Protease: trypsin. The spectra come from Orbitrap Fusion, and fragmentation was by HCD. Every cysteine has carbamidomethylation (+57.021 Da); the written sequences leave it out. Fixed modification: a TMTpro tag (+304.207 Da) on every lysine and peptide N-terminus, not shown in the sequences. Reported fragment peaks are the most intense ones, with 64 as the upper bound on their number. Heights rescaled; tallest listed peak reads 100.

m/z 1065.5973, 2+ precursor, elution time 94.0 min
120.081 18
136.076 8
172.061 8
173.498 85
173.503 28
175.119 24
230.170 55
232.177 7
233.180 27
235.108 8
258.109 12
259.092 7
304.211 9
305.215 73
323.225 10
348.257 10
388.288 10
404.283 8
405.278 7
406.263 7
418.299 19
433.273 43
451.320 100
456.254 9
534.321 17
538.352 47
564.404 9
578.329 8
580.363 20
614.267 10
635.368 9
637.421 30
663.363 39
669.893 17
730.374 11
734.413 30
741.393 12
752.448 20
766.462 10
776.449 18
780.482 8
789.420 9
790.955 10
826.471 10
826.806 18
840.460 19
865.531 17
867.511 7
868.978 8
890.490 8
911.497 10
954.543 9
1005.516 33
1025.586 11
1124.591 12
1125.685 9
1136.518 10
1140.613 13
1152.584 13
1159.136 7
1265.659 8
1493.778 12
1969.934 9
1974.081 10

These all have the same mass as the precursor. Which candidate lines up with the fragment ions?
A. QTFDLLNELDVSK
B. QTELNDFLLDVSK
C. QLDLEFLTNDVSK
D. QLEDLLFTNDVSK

Selected: B, QTELNDFLLDVSK.

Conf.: 99%
Peak labels:
  120.081 immonium F
  305.215 intact tag
  405.278 a1
  433.273 b1
  451.320 y1
  534.321 b2
  538.352 y2
  635.368 a3
  637.421 y3
  663.363 b3
  752.448 y4
  776.449 b4
  840.460 y12-H2O(2+)
  865.531 y5
  890.490 b5
  1005.516 b6
  1124.591 a7
  1125.685 y7
  1152.584 b7
  1265.659 b8
  1493.778 b10